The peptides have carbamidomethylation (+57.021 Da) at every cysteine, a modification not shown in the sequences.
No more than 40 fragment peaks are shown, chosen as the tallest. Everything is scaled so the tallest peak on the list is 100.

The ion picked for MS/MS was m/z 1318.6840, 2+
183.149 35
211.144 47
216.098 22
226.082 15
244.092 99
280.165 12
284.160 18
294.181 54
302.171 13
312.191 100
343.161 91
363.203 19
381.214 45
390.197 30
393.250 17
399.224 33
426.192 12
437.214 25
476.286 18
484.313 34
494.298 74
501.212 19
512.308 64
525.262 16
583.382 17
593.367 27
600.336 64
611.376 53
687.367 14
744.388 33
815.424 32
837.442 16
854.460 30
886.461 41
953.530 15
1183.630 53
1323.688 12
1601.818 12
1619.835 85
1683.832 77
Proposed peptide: NEVPLTSLVPAGAGM(ox)PSIAAGSPINEK
Confidence: 90%
Precursor mass error: +0.3 ppm | Bond coverage: 11 of 26
Interpreted peaks:
183.149 35 internal PL-CO
211.144 47 internal PL
216.098 22 a2
226.082 15 b2-H2O
244.092 99 b2
280.165 12 ?
284.160 18 internal LTS-H2O
294.181 54 internal PLT-H2O
302.171 13 internal LTS
312.191 100 internal PLT
343.161 91 b3
363.203 19 ?
381.214 45 ?
390.197 30 y3
393.250 17 ?
399.224 33 internal PLTS
426.192 12 ?
437.214 25 ?
476.286 18 ?
484.313 34 ?
494.298 74 ?
501.212 19 internal PAGAGM(ox)
512.308 64 internal PLTSL
525.262 16 ?
583.382 17 ?
593.367 27 ?
600.336 64 y5
611.376 53 internal PLTSLV
687.367 14 y6
744.388 33 y7
815.424 32 y8
837.442 16 b8-NH3
854.460 30 b8
886.461 41 y9
953.530 15 b9
1183.630 53 y12
1323.688 12 y14-CH4SO
1601.818 12 ?
1619.835 85 y18-CH4SO
1683.832 77 y18

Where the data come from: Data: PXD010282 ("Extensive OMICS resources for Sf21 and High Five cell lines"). Species listed for the study: Spodoptera frugiperda and Trichoplusia ni. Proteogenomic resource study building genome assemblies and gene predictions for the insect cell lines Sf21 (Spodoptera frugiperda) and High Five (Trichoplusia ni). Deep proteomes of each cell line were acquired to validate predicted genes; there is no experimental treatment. Digestion was done with trypsin. Fragments with a clear isotope pattern were recalculated as singly charged ions.